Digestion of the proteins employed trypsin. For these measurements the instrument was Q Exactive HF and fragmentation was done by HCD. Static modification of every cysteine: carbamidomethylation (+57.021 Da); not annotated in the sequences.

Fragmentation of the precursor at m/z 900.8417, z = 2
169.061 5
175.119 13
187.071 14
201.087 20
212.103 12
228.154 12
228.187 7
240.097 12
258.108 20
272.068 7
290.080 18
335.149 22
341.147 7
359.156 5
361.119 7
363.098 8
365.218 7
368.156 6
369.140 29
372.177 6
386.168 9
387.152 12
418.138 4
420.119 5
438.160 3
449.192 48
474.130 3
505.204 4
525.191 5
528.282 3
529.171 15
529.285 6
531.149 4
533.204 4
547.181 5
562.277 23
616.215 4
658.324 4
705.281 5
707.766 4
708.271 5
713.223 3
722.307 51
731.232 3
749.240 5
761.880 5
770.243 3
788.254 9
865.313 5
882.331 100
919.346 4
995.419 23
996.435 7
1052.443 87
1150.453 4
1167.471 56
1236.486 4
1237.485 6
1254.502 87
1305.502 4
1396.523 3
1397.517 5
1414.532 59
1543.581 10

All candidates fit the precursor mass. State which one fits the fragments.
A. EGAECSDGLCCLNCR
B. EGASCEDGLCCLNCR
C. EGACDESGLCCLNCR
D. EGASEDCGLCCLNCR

A, namely EGAECSDGLCCLNCR. Ion matches (b and y): 19 for A, 14 for B, 14 for C and 13 for D.

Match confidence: very high, 99%
Identified fragments: 169.061 (b2-H2O), 175.119 (y1), 187.071 (b2), 201.087 (int(AE)), 240.097 (b3-H2O), 258.108 (b3), 272.068 (int(EC-H2O)), 290.080 (int(EC)), 335.149 (y2), 359.156 (a4), 361.119 (int(AEC)), 363.098 (int(CSD)), 369.140 (b4-H2O), 387.152 (b4), 418.138 (int(GAEC)), 420.119 (int(CSDG)), 449.192 (y3), 529.171 (b5-H2O), 547.181 (b5), 562.277 (y4), 705.281 (y5-NH3), 707.766 (y11 2+), 708.271 (y11 2+ 13C), 722.307 (y5), 731.232 (b7-H2O), 749.240 (b7), 788.254 (b8-H2O), 865.313 (y6-NH3), 882.331 (y6), 919.346 (b9), 995.419 (y7), 1052.443 (y8), 1150.453 (y9-NH3), 1167.471 (y9), 1236.486 (y10-H2O), 1237.485 (y10-NH3), 1254.502 (y10), 1396.523 (y11-H2O), 1397.517 (y11-NH3), 1414.532 (y11), 1543.581 (y12)